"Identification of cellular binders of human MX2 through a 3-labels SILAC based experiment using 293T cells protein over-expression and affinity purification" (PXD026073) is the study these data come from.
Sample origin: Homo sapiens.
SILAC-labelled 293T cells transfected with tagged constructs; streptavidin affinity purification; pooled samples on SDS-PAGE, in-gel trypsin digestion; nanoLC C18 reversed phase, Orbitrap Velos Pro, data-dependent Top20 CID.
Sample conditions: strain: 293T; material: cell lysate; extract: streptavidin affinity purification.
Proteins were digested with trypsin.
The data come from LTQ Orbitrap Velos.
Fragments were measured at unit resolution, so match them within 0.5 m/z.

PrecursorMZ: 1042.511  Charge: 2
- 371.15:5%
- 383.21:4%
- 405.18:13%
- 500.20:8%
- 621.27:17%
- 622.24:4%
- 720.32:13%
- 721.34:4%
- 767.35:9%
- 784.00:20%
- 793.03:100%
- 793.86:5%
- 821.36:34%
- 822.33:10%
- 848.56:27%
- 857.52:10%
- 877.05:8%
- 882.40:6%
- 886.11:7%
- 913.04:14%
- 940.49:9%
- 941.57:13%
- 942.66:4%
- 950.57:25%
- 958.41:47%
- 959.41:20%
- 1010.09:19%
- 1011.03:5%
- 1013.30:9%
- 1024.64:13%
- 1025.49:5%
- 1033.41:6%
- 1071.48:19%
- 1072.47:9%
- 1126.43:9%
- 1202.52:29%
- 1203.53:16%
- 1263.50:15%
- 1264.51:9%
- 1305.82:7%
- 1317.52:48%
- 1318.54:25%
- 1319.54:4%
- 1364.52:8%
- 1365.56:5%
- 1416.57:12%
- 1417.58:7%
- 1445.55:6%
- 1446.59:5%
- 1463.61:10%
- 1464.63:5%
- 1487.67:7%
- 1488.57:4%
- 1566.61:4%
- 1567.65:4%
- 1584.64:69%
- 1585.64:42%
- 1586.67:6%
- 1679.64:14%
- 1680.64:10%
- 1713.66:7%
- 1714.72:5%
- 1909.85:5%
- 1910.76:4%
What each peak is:
371.15 b3
405.18 y3
500.20 b4
621.27 y5
622.24 y5 isotope
720.32 y6
721.34 y6 isotope
767.35 b7
784.00 y14-H2O(2+)
793.03 y14(2+)
821.36 y7
822.33 y7 isotope
848.56 y15-H2O(2+)
857.52 y15(2+)
882.40 b8
950.57 y16(2+)
958.41 y8
959.41 y8 isotope
1013.30 b9
1033.41 precursor-H2O(2+)
1071.48 y9
1072.47 y9 isotope
1126.43 b10
1202.52 y10
1203.53 y10 isotope
1263.50 b11
1264.51 b11 isotope
1317.52 y11
1318.54 y11 isotope
1364.52 b12
1365.56 b12 isotope
1416.57 y12
1417.58 y12 isotope
1445.55 b13-H2O
1446.59 b13-H2O isotope
1463.61 b13
1464.63 b13 isotope
1487.67 y13
1488.57 y13 isotope
1566.61 y14-H2O
1584.64 y14
1585.64 y14 isotope
1679.64 b15
1680.64 b15 isotope
1713.66 y15
1714.72 y15 isotope
1909.85 b17
1910.76 b17 isotope
First choice: ALE[Carbamidomethyl]EPAVDMLHTVTDMVR
Probability: 70%
Also possible: [Carbamidomethyl]-ALEEPAVDMLHTVTDMVR [15%]
Protein: Interferon-induced GTP-binding protein Mx1 (MX1, P20591)